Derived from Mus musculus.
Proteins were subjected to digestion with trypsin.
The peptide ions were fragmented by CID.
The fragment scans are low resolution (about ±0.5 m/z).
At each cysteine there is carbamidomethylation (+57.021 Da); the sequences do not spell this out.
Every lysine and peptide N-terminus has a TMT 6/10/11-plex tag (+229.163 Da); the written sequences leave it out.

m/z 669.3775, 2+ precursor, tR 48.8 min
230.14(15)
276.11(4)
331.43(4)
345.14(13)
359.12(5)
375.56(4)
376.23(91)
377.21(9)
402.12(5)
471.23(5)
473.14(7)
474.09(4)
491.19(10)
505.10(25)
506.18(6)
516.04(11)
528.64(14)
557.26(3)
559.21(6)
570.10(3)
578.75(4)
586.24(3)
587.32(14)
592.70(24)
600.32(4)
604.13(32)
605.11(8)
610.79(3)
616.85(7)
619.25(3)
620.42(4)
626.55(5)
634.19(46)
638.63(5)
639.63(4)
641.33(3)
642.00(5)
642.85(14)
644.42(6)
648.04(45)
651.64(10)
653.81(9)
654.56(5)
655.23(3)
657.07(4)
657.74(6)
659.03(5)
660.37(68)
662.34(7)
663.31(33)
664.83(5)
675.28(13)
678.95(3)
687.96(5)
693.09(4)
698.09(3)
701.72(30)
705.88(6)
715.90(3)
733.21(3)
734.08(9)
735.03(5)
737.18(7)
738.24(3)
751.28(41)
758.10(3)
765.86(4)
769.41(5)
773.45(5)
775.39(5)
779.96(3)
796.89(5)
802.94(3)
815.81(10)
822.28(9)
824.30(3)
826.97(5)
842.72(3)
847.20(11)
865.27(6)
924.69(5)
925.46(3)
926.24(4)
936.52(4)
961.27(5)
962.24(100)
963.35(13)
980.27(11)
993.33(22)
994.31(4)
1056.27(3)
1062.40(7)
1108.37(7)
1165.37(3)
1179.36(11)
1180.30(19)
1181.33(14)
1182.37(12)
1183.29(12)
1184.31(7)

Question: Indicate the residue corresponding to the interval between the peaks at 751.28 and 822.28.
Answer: Observed 71.00, residue mass 71.04, matched to alanine (A).

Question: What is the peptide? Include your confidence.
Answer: {"DGNAFLDK": "secure"}

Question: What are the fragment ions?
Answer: 345.14 b1; 359.12 y1-NH3; 376.23 y1 or y4^2+; 402.12 b2; 473.14 y2-H2O; 491.19 y2; 516.04 b3; 570.10 b4-NH3; 586.24 y3-H2O; 587.32 b4 or y3-NH3; 604.13 y3; 605.11 y3 isotope; 660.37 precursor-H2O^2+; 733.21 y4-H2O; 734.08 b5; 735.03 b5 isotope; 751.28 y4; 822.28 y5; 847.20 b6; 962.24 b7; 963.35 b7 isotope; 993.33 y7; 994.31 y7 isotope